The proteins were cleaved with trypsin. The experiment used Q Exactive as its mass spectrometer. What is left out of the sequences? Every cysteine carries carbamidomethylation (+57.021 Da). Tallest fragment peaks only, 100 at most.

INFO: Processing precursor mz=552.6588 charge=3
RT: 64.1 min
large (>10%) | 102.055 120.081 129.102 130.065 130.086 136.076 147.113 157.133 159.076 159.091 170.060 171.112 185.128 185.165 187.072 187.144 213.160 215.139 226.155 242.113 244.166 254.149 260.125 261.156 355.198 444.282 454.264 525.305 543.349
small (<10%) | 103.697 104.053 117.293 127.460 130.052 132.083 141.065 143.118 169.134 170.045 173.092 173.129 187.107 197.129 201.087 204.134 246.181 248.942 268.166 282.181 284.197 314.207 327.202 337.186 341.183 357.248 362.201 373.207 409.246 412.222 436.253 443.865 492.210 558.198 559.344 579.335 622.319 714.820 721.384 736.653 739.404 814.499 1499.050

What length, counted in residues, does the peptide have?
17 amino acid residues.

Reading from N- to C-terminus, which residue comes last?
Lysine, i.e. K.

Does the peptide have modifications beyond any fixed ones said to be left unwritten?
Negative.

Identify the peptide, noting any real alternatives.
SATIVAIGEGTLVSIPK (very strong, 99%)

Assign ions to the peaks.
immonium E at 102.055, y1-H2O+ at 129.102, y1-NH3+ at 130.086, b2-H2O+ at 141.065, y1+ at 147.113, b2+ at 159.076, y2-H2O+ at 226.155, b3-H2O+ at 242.113, y2+ at 244.166, b3+ at 260.125, internal IVA at 284.197, internal TIV at 314.207, b4-H2O+ at 355.198, y3+ at 357.248, b4+ at 373.207, y4+ at 444.282, b5-H2O+ at 454.264, b6-H2O+ at 525.305, y5+ at 543.349, y8+ at 814.499